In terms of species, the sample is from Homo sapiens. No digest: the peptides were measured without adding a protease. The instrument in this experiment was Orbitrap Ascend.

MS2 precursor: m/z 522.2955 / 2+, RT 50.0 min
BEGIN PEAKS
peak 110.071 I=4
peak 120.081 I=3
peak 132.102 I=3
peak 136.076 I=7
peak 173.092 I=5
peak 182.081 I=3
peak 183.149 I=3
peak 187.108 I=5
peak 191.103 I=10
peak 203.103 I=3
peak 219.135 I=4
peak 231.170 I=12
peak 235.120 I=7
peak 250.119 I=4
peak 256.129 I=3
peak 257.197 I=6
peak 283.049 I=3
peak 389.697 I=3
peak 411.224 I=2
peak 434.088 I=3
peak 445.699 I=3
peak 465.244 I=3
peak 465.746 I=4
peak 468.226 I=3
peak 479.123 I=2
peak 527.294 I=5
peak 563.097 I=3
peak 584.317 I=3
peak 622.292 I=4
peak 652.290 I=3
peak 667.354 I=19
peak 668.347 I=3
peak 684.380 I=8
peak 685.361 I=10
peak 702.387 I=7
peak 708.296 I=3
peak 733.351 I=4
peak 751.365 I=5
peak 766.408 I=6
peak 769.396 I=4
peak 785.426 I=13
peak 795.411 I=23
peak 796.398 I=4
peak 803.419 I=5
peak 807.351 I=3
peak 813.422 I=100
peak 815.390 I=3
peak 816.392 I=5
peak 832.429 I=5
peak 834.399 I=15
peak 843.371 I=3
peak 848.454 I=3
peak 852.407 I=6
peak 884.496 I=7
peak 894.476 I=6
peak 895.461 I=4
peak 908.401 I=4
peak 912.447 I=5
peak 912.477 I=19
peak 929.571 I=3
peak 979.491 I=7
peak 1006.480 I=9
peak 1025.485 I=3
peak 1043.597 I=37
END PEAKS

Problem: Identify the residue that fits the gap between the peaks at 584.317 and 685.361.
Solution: Here the gap is 101.044, a match for threonine (T) with its residue mass of 101.048.

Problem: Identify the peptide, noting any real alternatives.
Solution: QRIEGTQVL
ID confidence: 99%

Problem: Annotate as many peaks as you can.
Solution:
m/z 132.102: y1
m/z 231.170: y2
m/z 527.294: b4
m/z 584.317: b5
m/z 667.354: b6-H2O
m/z 685.361: b6
m/z 785.426: a7
m/z 795.411: b7-H2O
m/z 796.398: b7-NH3
m/z 813.422: b7
m/z 894.476: b8-H2O
m/z 895.461: b8-NH3

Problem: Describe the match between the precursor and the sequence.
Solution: The computed m/z is 522.2958; the error is therefore -0.6 ppm.

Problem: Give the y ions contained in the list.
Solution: y1 and y2.

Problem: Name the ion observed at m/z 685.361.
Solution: m/z 685.361 is due to b6, that is, the first 6 residues (QRIEGT), charge 1+.

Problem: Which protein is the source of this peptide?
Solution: Integrin alpha-L (ITGAL, P20701), residues 567 to 575.